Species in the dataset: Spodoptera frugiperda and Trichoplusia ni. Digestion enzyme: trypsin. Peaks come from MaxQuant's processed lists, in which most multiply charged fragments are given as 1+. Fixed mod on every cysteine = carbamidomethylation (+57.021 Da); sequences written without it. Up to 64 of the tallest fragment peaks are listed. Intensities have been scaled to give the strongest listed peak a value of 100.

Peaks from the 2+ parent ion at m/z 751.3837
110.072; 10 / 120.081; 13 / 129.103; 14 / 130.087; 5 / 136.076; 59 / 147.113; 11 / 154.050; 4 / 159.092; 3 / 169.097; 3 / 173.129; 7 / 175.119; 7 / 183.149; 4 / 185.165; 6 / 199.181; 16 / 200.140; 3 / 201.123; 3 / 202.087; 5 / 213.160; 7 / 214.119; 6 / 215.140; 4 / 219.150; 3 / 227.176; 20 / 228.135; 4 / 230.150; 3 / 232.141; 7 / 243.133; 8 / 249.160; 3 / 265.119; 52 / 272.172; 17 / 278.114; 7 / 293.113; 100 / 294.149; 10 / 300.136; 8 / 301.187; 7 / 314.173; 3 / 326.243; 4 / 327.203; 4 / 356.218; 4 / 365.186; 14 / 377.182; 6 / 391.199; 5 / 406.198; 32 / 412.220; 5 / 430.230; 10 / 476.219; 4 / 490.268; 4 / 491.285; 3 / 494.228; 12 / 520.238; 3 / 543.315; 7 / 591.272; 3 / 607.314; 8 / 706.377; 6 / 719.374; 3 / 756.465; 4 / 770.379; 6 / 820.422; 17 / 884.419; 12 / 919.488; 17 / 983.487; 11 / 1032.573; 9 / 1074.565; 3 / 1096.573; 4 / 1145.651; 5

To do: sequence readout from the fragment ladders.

The 2+ precursor at m/z 751.3837 corresponds to a neutral mass of 1500.753 Da.

The y ladder begins at 19.018 (water plus a proton) and is read from the C-terminus:
y1 147.113: +128.095 = K
y2 294.149: +147.036 = M(+15.99)
y3 365.186: +71.037 = A
y4 494.228: +129.042 = E
y5 607.314: +113.086 = L/I
y6 770.379: +163.065 = Y
y7 884.419: +114.040 = N
y8 983.487: +99.068 = V
y9 1096.573: +113.086 = L/I
Interval from the last y ion to the full peptide (MH+): 405.19 = unidentified residues

b ladder (N-terminus first), start = proton (1.007):
b2 293.113: +292.106 = possibly E + Y
b3 406.198: +113.085 = L/I

Together the steps give (292.106 Da)LLVNYLEAM(+15.99)K, with each open stretch written as its mass. Each L may be isoleucine.

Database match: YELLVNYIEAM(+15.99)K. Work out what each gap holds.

Gap 292.106 -> YE (292.106)
Total: 1500.753 Da calculated, 1500.753 Da from the precursor.

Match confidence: very strong
Identified fragments:
| m/z | ion |
|---|---|
| 129.103 | y1-18 |
| 130.087 | y1-17 |
| 136.076 | imm Y |
| 147.113 | y1 |
| 185.165 | internal LV-28 |
| 199.181 | internal LL-28 |
| 213.160 | internal LV |
| 214.119 | internal VN |
| 215.140 | internal EL-28 |
| 227.176 | internal LL |
| 230.150 | y2-64 |
| 243.133 | internal EL |
| 265.119 | a2 |
| 278.114 | internal NY |
| 293.113 | b2 |
| 294.149 | y2 |
| 301.187 | y3-64 |
| 314.173 | internal IEA |
| 326.243 | internal LLV |
| 327.203 | internal LVN |
| 356.218 | internal ELL |
| 365.186 | y3 |
| 377.182 | y6-17^2 |
| 391.199 | internal NYI |
| 406.198 | b3 |
| 430.230 | y4-64 |
| 476.219 | y4-18 |
| 490.268 | internal LVNY |
| 494.228 | y4 |
| 520.238 | internal NYIE |
| 543.315 | y5-64 |
| 607.314 | y5 |
| 706.377 | y6-64 |
| 770.379 | y6 |
| 820.422 | y7-64 |
| 884.419 | y7 |
| 919.488 | y8-64 |
| 983.487 | y8 |
| 1032.573 | y9-64 |
| 1096.573 | y9 |
| 1145.651 | y10-64 |